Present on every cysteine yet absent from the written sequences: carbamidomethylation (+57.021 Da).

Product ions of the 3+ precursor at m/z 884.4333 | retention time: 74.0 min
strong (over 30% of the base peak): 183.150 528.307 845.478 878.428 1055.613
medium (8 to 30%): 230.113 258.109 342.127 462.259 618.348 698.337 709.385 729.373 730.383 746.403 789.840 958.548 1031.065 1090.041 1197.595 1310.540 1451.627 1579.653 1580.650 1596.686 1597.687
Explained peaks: 1055.613 y10; 528.307 y10(2+); 845.478 y8; 878.428 precursor-H2O(3+); 789.840 b14-H2O(2+); 1197.595 y22(2+); 230.113 a2; 1580.650 b14-NH3 M+1; 746.403 y7; 1597.687 b14 M+1; 1579.653 b14-NH3; 1596.686 b14; 618.348 y6; 258.109 b2; 729.373 y7-NH3; 1310.540 b11; 958.548 y9; 462.259 y4; 342.127 b3-NH3
Hits:
1. QETDTYVRDDSTGQPIVQGVDSLK (good)
Mods: none; Calculated monoisotopic mass: 2650.2722 Da; Precursor error: +2.2 ppm; Share of listed intensity explained: 83%; Bond coverage: 8 of 23

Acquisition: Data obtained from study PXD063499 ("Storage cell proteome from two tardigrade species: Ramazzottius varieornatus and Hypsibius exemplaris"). The study covers Ramazzottius varieornatus and Hypsibius exemplaris. Storage cells from 100 starved adults per replicate isolated in HBSS, filtered (35 µm), processed with iST kit (lysis, trypsin digestion); nanoLC C18 120 min gradient, Orbitrap Exploris 480 with FAIMS (CV -45/-60), DDA HCD. Recorded for this sample: material: storage cells; treatment: starved 48 h. Cleavage enzyme: trypsin. For these measurements the instrument was Orbitrap Exploris 480 and fragmentation was done by HCD.